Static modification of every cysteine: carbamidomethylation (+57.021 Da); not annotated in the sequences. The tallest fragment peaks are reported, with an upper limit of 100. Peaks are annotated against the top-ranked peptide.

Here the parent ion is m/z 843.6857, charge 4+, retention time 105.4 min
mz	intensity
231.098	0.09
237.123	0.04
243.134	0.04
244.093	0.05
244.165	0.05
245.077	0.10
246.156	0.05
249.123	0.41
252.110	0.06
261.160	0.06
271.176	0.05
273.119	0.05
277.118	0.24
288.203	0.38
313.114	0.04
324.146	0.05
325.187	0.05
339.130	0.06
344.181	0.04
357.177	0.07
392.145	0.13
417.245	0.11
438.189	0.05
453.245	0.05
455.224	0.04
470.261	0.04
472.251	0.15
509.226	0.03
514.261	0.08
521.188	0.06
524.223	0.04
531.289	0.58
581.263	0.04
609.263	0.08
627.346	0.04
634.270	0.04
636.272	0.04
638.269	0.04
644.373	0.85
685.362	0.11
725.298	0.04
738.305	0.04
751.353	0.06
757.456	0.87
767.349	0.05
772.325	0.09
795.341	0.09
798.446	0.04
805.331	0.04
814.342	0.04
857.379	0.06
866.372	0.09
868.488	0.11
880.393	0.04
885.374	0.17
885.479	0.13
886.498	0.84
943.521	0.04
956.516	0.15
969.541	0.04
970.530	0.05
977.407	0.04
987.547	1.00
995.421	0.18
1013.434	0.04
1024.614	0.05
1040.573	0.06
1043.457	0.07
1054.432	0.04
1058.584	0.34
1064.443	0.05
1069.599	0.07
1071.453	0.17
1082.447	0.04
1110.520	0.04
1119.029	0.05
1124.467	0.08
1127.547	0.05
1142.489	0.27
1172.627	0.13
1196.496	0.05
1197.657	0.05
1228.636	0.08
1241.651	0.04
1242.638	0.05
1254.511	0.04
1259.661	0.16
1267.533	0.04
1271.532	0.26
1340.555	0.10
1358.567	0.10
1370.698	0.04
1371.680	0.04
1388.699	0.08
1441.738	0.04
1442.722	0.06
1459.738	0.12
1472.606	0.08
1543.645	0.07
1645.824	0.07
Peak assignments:
mz,ion
246.156,y2
472.251,y4
685.362,y6
798.446,y7
885.479,y8
956.516,y9
1069.599,y10
1197.657,y11
273.119,b3
455.224,y4-NH3
1371.680,y26-NH3 2+
Peptide: ANSNLLNGVTVDYYGAPTPVQQLASINVPEAR
Probability correct: 0.90
Modified residues: none; Calculated mass: 3370.7157 Da; Intensity explained: 7%; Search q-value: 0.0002; Measured neutral mass: 3370.714 Da; Residues the ladder does not order: A1-S3, N4-Q21, N27-V28, P29-E30, A31-R32
Likely co-fragmented peptide: FEDELNHWAESNATELLNEIR (3+, m/z 844.06): b2 277.118, y2 288.203, b3 392.145, y3 417.245, b4 521.188, y4 531.289, b5 634.270, y5 644.373, y6 757.456, b7 885.374, y7 886.498, y8 987.547, y9 1058.584, b8 1071.453, b9 1142.489, y10 1172.627, y11 1259.661, b10 1271.532, b11 1358.567, y12 1388.699, y13 1459.738, b12 1472.606, b13 1543.645, y14 1645.824

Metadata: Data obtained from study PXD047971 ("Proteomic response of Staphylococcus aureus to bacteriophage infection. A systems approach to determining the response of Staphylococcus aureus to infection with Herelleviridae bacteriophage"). Sample origin: Staphylococcus aureus. The digest was prepared with trypsin. Which instrument? Q Exactive HF.